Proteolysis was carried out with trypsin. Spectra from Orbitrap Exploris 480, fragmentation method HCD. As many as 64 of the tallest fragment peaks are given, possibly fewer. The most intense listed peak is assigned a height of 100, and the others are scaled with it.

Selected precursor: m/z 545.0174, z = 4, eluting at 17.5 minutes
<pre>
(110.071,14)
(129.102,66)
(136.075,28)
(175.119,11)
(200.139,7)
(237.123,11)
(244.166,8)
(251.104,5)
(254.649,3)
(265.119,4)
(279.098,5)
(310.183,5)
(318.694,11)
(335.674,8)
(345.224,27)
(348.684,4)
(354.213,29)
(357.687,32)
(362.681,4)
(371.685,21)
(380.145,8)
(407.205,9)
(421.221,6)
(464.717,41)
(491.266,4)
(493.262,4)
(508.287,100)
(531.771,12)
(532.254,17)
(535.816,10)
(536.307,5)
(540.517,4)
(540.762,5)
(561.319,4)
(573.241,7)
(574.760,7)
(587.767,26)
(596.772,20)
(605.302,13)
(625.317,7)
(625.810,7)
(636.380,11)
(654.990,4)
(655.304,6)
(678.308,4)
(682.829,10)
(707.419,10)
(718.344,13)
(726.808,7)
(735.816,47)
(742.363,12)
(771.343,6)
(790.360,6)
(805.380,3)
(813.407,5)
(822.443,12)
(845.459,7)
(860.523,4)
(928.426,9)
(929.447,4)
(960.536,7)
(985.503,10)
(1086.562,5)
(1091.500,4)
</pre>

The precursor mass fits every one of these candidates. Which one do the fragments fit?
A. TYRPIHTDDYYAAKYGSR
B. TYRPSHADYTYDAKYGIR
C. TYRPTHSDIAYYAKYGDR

Answer B: TYRPSHADYTYDAKYGIR. Per candidate, the matched b and y ions number 3 for A, 29 for B and 5 for C.

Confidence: 0.99
Marked peaks:
y4	508.287
b12^2+	735.816
b8^2+	464.717
y6^2+	354.213
imm(Y)	136.075
y3	345.224
b10-18^2+	587.767
b6^2+	371.685
b10^2+	596.772
imm(H)	110.071
b5	605.302
y12^2+	718.344
b6	742.363
y7	822.443
y5^2+	318.694
a2	237.123
y5	636.380
y1	175.119
y6	707.419
y11^2+	682.829
y8	985.503
b8	928.426
b7^2+	407.205
internal DYT	380.145
internal AK	200.139
y10^2+	625.317
b12-18^2+	726.808
b3	421.221
b13^2+	771.343
internal DY	279.098
parent-17^4+	540.762
y5-17^2+	310.183
b7	813.407
y9	1086.562
internal DY-28	251.104
y8^2+	493.262
y4-17	491.266
parent-18^4+	540.517
b9	1091.500
b6-18^2+	362.681
b11^2+	678.308
b2	265.119
y4^2+	254.649